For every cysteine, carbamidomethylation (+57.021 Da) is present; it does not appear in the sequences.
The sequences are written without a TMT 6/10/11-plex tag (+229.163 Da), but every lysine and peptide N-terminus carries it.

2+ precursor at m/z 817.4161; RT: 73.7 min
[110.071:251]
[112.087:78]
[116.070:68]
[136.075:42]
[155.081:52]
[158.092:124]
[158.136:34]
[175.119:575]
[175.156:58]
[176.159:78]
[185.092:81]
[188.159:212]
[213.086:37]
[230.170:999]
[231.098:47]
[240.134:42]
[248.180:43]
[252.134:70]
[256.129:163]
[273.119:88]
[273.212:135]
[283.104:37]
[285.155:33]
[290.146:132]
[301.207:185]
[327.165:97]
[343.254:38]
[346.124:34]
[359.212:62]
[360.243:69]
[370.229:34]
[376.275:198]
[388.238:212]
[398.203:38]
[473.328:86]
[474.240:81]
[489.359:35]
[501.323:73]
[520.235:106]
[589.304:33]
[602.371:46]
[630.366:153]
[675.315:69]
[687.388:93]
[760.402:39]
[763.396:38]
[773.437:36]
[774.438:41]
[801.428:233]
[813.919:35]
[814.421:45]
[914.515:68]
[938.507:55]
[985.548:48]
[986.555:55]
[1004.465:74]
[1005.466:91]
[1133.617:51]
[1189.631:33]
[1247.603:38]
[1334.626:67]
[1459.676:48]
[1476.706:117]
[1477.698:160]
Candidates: {"ASLEGNLAETEN[Deamidated]R": 0.99}
PTMs: deamidation on N12 | Molecular formula: C64[13C]4H113N18[15N]O27 | Calculated monoisotopic mass: 1632.8158 Da | Error: +1.1 ppm | Bonds covered: 11 of 12 | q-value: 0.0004 | Protein's organism: Homo sapiens | Neutral mass: 1632.818 Da
Identified fragments: R-NH3 immonium at 112.087; y1-NH3 at 158.092; y1 at 175.119; intact tag at 230.170; y2-NH3 at 273.119; a1 at 273.212; internal-GNL at 285.155; y2 at 290.146; b1 at 301.207; internal-TEN[Deamidated] at 346.124; a2 at 360.243; b2-H2O at 370.229; b2 at 388.238; a3 at 473.328; b3 at 501.323; y4 at 520.235; a4 at 602.371; b4 at 630.366; b5 at 687.388; a6 at 773.437; b6 at 801.428; b7 at 914.515; b8 at 985.548; b8 13C at 986.555; y9 at 1004.465; y9 13C at 1005.466

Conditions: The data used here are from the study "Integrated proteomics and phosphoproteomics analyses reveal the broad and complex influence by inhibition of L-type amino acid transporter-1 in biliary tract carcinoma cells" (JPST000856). Sample species: Homo sapiens. Digestion protease: trypsin. Acquired on Q Exactive.